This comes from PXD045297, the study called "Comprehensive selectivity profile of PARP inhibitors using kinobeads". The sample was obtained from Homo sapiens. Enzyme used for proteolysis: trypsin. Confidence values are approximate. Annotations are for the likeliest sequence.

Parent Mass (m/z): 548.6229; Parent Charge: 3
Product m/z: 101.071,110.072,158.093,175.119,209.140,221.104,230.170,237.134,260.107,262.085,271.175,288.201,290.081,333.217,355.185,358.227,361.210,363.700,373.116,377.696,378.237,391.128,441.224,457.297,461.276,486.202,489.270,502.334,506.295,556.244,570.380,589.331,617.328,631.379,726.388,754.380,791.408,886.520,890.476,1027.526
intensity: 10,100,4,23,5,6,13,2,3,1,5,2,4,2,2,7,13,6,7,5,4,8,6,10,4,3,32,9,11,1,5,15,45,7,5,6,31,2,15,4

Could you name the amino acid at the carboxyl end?
Arginine, symbol R.

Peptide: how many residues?
It has 11 residues.

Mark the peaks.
{"y1 +R": 175.119, "y2 +I": 288.201, "y4 +TI": 502.334, "y5 +E": 631.379, "y6 +C(cam)": 791.408, "y7 +V": 890.476, "y8 +H": 1027.526, "b1 +(tmt)-M": 361.210, "b2 +Q": 489.270, "b3 +Q": 617.328, "b4 +H": 754.380, "b4++": 377.696, "y1-NH3": 158.093, "y2-NH3": 271.175, "a1": 333.217, "a2": 461.276, "a3": 589.331, "a4": 726.388, "int. HV-CO": 209.140, "int. HV": 237.134, "int. VC(cam)": 260.107, "int. C(cam)E-CO": 262.085, "int. C(cam)E": 290.081, "int. C(cam)ET-H2O": 373.116, "int. C(cam)ET": 391.128, "immonium Q": 101.071, "immonium H": 110.072, "whole tag": 230.170}

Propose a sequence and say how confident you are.
- (tmt)-MQQHVC(cam)ETIIR - confident, 99%

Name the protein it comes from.
eIF-2-alpha kinase GCN2 (EIF2AK4, Q9P2K8), residues 1063 to 1073.

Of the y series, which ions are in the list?
y1, y2, y4, y5, y6, y7 and y8.